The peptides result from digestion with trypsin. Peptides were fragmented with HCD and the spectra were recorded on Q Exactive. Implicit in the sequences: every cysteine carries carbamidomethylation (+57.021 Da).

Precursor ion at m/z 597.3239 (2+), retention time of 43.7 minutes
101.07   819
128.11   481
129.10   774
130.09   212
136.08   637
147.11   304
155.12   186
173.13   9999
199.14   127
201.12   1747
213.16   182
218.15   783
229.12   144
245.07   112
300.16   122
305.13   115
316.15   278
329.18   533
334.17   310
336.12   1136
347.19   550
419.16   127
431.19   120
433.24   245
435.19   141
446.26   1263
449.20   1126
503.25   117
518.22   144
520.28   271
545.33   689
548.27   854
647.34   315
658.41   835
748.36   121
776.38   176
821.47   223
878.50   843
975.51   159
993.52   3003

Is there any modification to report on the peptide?
No, none to report.

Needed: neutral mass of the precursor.
Neutral mass = 2 × (m/z − 1.00728) = 1192.633 Da.

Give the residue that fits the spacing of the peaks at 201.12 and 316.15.
For a gap of 115.03, the match is aspartate (D), with residue mass 115.03.

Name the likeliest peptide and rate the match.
{"TVDGYLVVEAK": "99%"}

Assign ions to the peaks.
147.11 (y1) | 218.15 (y2) | 347.19 (y3) | 446.26 (y4) | 545.33 (y5) | 658.41 (y6) | 821.47 (y7) | 878.50 (y8) | 993.52 (y9) | 201.12 (b2) | 316.15 (b3) | 129.10 (y1-H2O) | 130.09 (y1-NH3) | 329.18 (y3-H2O) | 975.51 (y9-H2O) | 518.22 (b5-H2O) | 173.13 (a2) | 199.14 (internal VV) | 213.16 (internal LV) | 229.12 (internal VE) | 300.16 (internal VEA) | 334.17 (internal GYL) | 336.12 (internal DGY) | 433.24 (internal GYLV) | 435.19 (internal VDGY) | 449.20 (internal DGYL) | 136.08 (Y immonium)

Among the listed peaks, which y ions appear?
y1, y2, y3, y4, y5, y6, y7, y8 and y9.

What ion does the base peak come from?
Ion a2 is the peak at m/z 173.13: the first 2 residues (TV), charge 1+, minus CO.

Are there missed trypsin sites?
None present.